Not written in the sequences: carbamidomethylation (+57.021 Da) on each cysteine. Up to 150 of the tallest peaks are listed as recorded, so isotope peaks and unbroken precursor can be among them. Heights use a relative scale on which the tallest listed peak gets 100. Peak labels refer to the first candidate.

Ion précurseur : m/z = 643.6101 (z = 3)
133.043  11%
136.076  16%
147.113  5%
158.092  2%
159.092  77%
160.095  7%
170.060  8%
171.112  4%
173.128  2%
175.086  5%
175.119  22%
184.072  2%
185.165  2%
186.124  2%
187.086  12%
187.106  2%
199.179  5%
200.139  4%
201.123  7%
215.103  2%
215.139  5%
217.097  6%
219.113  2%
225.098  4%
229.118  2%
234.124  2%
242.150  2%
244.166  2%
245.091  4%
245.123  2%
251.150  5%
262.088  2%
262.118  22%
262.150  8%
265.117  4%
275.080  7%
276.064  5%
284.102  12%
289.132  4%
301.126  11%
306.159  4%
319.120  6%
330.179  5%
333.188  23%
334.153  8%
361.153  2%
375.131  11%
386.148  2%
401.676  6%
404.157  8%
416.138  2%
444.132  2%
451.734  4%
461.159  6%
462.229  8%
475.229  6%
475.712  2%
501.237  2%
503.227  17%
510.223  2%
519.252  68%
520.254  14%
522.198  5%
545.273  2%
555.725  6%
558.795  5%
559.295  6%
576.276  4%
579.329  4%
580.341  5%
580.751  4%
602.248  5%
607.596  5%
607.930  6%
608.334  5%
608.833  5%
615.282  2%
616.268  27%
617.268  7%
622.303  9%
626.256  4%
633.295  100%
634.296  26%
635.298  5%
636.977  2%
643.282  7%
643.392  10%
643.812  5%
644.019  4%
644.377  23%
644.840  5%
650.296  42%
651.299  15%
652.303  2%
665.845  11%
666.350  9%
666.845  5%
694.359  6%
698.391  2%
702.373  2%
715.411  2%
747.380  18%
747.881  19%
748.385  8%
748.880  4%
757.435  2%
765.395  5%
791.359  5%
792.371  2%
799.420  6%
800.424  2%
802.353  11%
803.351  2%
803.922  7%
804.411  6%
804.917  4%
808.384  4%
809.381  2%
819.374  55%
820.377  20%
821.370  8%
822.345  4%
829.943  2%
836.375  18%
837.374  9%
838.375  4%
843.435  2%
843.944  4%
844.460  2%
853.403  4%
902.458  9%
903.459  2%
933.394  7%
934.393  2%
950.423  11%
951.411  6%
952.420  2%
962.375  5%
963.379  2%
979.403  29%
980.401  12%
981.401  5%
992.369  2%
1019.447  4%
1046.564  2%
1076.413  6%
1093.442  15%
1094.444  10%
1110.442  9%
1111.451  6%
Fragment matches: y6 633.30, W immonium 159.09, y5 519.25, y7 819.37, b5 650.30, y8 979.40, y6-NH3 616.27, y6 isotope 634.30, y3 333.19, y1 175.12, y7 isotope 820.38, b6 836.38, b4 503.23, b5 isotope 651.30, y9 1093.44, y5 isotope 520.25, y8 isotope 980.40, y7-NH3 802.35, int CDV 375.13, C(cam) immonium 133.04, int WN 301.13, b7 950.42, y9 isotope 1094.44, b8 1110.44, a5 622.30, b6 isotope 837.37, y4 462.23, b3 404.16, int FW 334.15, y2 262.15, W immonium isotope 160.10, int NC 275.08, b7-NH3 933.39, y6-NH3 isotope 617.27, y9-NH3 1076.41, b8²⁺ 555.73, a4 475.23, int WNC 461.16, b8 isotope 1111.45, y7-NH3²⁺ 401.68, y8-NH3 962.38, y6 2nd isotope 635.30, int CD 276.06, int CDVF 522.20, y8 2nd isotope 981.40, b6 2nd isotope 838.38, a6 808.38, int FW-CO 306.16, b2 289.13, b5 2nd isotope 652.30, a6 isotope 809.38, y2-NH3 245.12, y1-NH3 158.09, b3-H2O 386.15, y6-H2O 615.28, int DV-CO 187.11, y7-NH3 isotope 803.35, y5-H2O 501.24, int DV 215.10, b7-NH3 isotope 934.39, b7²⁺ 475.71, y8-NH3 isotope 963.38
Proposed peptide: KCDVFWNCWNGEASR, probability 99%
Theoretical neutral mass: 1927.8094 Da
Intensity explained: 64%
Bond coverage: 13 of 14
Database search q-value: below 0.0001
Observed mass: 1927.808 Da
Residues the ladder does not order: K1-C2

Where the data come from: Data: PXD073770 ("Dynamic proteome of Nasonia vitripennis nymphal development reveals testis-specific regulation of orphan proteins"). Sample source (organism): Nasonia vitripennis. Proteins were subjected to digestion with trypsin. Mass spectrometer used: Q Exactive HF.